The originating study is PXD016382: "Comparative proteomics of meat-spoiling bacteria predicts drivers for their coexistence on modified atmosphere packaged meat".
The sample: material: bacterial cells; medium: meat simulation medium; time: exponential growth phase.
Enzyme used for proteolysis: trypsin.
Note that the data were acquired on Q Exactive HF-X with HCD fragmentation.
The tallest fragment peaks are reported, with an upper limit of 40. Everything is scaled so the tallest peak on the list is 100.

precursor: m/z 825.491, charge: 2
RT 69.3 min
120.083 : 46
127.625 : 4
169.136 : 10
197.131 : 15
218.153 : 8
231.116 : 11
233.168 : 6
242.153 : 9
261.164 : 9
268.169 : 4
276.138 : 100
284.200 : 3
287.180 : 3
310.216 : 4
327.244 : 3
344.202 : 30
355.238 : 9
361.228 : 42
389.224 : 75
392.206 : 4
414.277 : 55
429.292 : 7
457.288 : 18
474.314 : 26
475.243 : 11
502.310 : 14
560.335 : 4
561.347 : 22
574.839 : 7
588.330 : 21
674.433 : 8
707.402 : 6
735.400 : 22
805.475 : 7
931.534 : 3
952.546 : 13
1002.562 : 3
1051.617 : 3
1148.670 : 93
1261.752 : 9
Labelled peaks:
120.08,imm. F
169.14,internal PV-CO
197.13,internal PV
218.15,y2
233.17,internal FL-CO
261.16,internal FL
268.17,internal PVA
276.14,b3
310.22,internal LPV
344.20,internal PVF
361.23,a4
389.22,b4
392.21,internal FML
414.28,y4
457.29,internal LPVF
474.31,a5
475.24,internal PVFM
502.31,b5
561.35,y5
574.84,y10++
588.33,internal PVFML
674.43,y6
735.40,internal PVFMLF
805.48,y7
952.55,y8
1051.62,y9
1148.67,y10
1261.75,y11
Peptide call: GAFLLPVFMLFPVAK (99%)
Modifications: none
Calculated mass: 1648.9415 Da
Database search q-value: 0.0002
Measured neutral mass: 1648.967 Da